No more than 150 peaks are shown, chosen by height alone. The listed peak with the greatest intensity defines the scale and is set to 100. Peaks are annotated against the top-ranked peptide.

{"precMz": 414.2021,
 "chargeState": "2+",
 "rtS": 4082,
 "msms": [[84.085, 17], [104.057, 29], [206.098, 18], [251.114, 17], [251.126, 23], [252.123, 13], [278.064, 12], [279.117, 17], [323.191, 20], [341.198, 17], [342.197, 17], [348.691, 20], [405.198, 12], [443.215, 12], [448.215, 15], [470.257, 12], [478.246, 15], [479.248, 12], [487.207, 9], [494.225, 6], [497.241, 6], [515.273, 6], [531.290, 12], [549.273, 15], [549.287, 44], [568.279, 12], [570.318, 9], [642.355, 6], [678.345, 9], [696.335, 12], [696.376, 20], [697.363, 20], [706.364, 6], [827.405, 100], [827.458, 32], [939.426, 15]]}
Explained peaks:
y3: 341.198
y4: 478.246
y5: 549.287
b2: 279.117
b4: 487.207
a2: 251.126
precursor-H2O^2+: 405.198
Possible sequences:
1. MFAHHGK [85%]
PTMs: none
Elemental formula: C37H54N12O8S
Calculated monoisotopic mass: 826.3908 Da
Mass error: -1.4 ppm
Intensity explained: 22%
Bonds covered: 3 of 6
Source protein: Urease subunit beta (ureB, P69996)
Organism: Helicobacter pylori
Neutral mass: 826.390 Da
Peptide ends: one end was not made by the enzyme

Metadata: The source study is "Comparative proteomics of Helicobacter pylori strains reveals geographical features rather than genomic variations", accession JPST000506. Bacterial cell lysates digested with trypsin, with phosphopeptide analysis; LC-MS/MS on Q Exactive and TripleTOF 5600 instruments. Recorded for this sample: organism: Helicobacter pylori. The enzyme used for digestion was trypsin.